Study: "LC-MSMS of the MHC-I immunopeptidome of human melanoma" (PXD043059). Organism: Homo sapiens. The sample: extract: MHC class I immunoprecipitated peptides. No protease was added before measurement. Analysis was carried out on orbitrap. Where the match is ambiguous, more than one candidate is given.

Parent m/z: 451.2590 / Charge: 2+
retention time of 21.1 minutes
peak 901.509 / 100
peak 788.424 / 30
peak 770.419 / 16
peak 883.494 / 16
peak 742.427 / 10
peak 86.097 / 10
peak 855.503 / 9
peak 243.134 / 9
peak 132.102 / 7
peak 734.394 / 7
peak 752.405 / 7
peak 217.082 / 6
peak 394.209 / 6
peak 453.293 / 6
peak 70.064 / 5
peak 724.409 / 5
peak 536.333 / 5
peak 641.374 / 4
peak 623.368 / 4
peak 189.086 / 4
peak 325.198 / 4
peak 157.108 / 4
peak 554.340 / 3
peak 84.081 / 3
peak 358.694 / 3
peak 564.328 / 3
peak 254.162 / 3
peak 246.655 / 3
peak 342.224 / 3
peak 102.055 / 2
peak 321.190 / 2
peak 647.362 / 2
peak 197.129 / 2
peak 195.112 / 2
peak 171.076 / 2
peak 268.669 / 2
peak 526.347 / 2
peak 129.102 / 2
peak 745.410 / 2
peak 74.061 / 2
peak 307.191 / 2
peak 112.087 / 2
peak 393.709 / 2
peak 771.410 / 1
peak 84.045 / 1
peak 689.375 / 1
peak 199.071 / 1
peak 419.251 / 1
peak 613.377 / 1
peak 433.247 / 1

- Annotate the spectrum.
  70.064,imm P
74.061,imm T
84.045,imm E-18
84.081,imm K-17
86.097,imm L/I
102.055,imm E
112.087,imm R-17
132.102,y1
243.134,y2-18
254.162,b2
268.669,b5-18^2+
307.191,b3-18
321.190,b6^2+
325.198,b3
453.293,b4
526.347,a5
536.333,b5-18
554.340,b5
613.377,a6
623.368,b6-18
641.374,b6
745.410,y7
752.405,b7-18
770.419,b7
901.509,prec

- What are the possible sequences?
  RPAKTSEL
Estimated confidence: near certain, 99%

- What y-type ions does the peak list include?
  y1 and y7.

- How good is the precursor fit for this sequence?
  A theoretical m/z of 451.2587 puts the error at +0.6 ppm.

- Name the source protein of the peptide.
  Adenomatous polyposis coli protein 2 (APC2, O95996), residues 1845 to 1852.